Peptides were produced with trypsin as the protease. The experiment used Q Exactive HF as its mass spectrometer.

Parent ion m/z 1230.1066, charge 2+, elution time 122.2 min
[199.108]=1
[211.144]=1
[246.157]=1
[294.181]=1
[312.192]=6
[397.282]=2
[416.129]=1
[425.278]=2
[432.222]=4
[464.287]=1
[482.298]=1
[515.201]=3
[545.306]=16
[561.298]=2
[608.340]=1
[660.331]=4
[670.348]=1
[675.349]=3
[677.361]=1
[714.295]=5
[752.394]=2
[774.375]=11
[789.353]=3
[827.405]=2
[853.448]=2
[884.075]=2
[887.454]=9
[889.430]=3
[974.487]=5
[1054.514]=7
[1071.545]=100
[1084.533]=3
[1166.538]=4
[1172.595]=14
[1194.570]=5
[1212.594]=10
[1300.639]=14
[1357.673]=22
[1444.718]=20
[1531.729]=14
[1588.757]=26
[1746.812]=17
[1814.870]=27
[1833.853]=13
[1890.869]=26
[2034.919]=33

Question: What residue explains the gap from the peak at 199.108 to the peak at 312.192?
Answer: The separation is 113.084, consistent with leucine or isoleucine (L/I) at residue mass 113.084.

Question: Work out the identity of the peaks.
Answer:
199.108,b2
211.144,int(PL)
246.157,y2
294.181,b3-18
312.192,b3
397.282,a4
425.278,b4
432.222,y4
464.287,b5-18
482.298,b5
545.306,y5
608.340,b7-18
660.331,y6
752.394,b9-18
774.375,y7
853.448,b10-18
887.454,y8
974.487,y9
1054.514,y10-17
1071.545,y10
1084.533,b13-18
1172.595,y11
1212.594,b15-18
1300.639,y13
1357.673,y14
1444.718,y15
1531.729,y16
1588.757,y17
1746.812,y19
1833.853,y20
1890.869,y21
2034.919,y23

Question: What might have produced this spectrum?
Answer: TPLLGSGSGTGSSGAGTPSLNDLGEAR
Confidence: 0.99

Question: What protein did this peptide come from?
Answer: Putative U5 snRNP-associated subunit (BN1205_044160, V5BCT2, Toxoplasma gondii), residues 287 to 313.

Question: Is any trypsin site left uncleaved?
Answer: No missed cleavages.